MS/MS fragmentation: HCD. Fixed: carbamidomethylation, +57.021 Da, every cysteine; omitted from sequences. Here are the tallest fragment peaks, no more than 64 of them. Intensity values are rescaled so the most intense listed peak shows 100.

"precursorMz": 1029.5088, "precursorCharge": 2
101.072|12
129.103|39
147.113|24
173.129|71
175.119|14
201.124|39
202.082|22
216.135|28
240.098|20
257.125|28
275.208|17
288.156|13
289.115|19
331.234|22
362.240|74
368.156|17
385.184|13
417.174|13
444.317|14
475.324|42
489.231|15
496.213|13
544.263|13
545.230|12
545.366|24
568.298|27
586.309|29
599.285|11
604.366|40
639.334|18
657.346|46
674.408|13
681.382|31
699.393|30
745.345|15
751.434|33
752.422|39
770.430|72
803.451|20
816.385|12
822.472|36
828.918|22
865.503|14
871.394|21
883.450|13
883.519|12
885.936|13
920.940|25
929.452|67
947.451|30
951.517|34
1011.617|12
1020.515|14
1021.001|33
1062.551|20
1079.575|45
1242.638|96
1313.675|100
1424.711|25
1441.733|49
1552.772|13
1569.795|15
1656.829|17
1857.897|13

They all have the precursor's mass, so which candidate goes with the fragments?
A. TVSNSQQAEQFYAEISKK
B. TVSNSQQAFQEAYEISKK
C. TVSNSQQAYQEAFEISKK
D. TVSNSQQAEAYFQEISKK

C, peptide TVSNSQQAYQEAFEISKK.

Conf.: 0.99
Fragment matches:
- 101.072: Imm-Q
- 129.103: y1-H2O
- 147.113: y1
- 173.129: a2
- 201.124: b2
- 202.082: int(SN)
- 216.135: int(SK)
- 257.125: int(QQ)
- 275.208: y2
- 288.156: b3
- 289.115: int(SNS)
- 362.240: y3
- 417.174: int(SNSQ)
- 475.324: y4
- 489.231: b5
- 599.285: b6-H2O
- 604.366: y5
- 657.346: y11++
- 745.345: b7
- 751.434: y6
- 816.385: b8
- 822.472: y7
- 828.918: y14++
- 885.936: y15++
- 920.940: y16-NH3++
- 929.452: y16++
- 947.451: b17-H2O++
- 951.517: y8
- 1020.515: prec-H2O++
- 1021.001: prec-NH3++
- 1062.551: y9-NH3
- 1079.575: y9
- 1242.638: y10
- 1313.675: y11
- 1424.711: y12-NH3
- 1441.733: y12
- 1552.772: y13-NH3
- 1569.795: y13
- 1656.829: y14
- 1857.897: y16